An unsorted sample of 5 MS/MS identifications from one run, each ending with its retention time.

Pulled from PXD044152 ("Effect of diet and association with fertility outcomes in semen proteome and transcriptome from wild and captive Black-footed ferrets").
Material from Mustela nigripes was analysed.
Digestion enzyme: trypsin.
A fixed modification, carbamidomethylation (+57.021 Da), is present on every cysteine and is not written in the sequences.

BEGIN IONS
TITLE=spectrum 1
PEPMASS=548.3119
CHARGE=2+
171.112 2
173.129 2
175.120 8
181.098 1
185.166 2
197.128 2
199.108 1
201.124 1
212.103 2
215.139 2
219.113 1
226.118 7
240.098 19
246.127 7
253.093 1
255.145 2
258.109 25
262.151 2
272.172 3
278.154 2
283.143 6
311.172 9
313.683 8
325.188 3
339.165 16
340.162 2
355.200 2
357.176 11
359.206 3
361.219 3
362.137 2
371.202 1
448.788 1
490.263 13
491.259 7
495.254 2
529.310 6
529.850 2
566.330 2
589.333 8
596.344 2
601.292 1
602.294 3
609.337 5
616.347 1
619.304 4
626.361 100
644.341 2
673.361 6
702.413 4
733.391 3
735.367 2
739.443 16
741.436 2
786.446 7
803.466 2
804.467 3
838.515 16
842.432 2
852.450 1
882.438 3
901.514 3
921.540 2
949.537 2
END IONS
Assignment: EQVIPGLSPR
Certainty: 0.99
Explained peaks:
175.120 y1
272.172 y2
359.206 y3
529.310 y5
626.361 y6
313.683 y6(2+)
739.443 y7
838.515 y8
258.109 b2
357.176 b3
255.145 y2-NH3
609.337 y6-NH3
361.219 y7-H2O(2+)
949.537 y9-NH3
240.098 b2-H2O
339.165 b3-H2O
171.112 GL internal
173.129 LS-CO internal
201.124 LS internal
355.200 PGLS internal
Further peaks fit a co-eluting peptide: KVPQVSTPTLVEVSR (3+), giving y2 262.151, y4 490.263, y5 589.333, y6 702.413, y7 803.466
Eluted at 24.2 min

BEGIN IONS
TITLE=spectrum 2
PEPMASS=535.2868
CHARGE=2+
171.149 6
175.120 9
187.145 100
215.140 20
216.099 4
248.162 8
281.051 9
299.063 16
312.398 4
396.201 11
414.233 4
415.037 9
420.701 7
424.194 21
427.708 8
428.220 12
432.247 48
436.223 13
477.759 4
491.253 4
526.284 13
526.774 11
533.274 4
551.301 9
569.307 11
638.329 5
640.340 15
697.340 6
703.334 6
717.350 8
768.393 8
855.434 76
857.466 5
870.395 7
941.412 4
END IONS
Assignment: TLSQAHPSTK
Certainty: 0.99
Explained peaks:
248.162 y2
432.247 y4
569.307 y5
640.340 y6
768.393 y7
855.434 y8
428.220 y8(2+)
215.140 b2
638.329 b6
414.233 y4-H2O
551.301 y5-H2O
187.145 a2
526.284 parent-H2O(2+)
526.774 parent-NH3(2+)
216.099 SQ internal
424.194 SQAH internal
Eluted at 8.1 min

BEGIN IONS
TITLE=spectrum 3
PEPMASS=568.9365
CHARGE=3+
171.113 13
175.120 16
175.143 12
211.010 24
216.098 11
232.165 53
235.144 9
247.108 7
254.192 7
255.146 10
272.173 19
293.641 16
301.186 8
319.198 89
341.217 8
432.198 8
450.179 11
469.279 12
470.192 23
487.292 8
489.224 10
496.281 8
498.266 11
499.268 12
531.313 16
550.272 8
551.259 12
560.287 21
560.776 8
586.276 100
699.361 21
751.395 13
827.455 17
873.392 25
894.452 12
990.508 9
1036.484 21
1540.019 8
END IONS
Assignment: TPNCNQYKLPGCPR
Certainty: 0.99
Explained peaks:
175.120 y1
272.173 y2
432.198 y3
489.224 y4
586.276 y5
293.641 y5(2+)
699.361 y6
827.455 y7
990.508 y8
255.146 y2-NH3
551.259 b9-H2O(2+)
171.113 a2
Eluted at 13.3 min

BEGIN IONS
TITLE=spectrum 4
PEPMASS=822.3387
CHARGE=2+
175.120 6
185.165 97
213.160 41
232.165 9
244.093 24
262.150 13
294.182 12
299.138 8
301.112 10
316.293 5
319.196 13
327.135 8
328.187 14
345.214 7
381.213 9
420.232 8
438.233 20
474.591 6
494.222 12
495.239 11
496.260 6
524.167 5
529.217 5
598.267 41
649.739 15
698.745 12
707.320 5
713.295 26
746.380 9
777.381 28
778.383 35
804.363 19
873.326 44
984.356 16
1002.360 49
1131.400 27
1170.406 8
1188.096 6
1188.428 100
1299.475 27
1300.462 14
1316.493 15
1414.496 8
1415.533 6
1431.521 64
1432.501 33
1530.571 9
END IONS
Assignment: IVDQGEECDCGSFK
Certainty: 0.99
Explained peaks:
294.182 y2
381.213 y3
438.233 y4
598.267 y5
713.295 y6
873.326 y7
1002.360 y8
1131.400 y9
1188.428 y10
1316.493 y11
1431.521 y12
1530.571 y13
213.160 b2
328.187 b3
420.232 y4-H2O
984.356 y8-H2O
1170.406 y10-H2O
1299.475 y11-NH3
649.739 y11-H2O(2+)
1414.496 y12-NH3
185.165 a2
244.093 DQ internal
301.112 DQG internal
Eluted at 11.7 min

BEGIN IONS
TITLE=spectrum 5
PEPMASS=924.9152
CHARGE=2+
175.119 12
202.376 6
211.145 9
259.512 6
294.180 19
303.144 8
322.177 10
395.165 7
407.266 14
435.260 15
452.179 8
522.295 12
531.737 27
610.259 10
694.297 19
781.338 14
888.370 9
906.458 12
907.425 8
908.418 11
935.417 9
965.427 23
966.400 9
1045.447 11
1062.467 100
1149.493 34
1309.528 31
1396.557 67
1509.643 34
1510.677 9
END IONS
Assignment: EPILSCSPPSSPCFDR
Certainty: 0.99
Explained peaks:
175.119 y1
694.297 y5
1062.467 y9
531.737 y9(2+)
1149.493 y10
1309.528 y11
1396.557 y12
1509.643 y13
1045.447 y9-NH3
322.177 b3-H2O
435.260 b4-H2O
522.295 b5-H2O
211.145 PI internal
Eluted at 28.2 min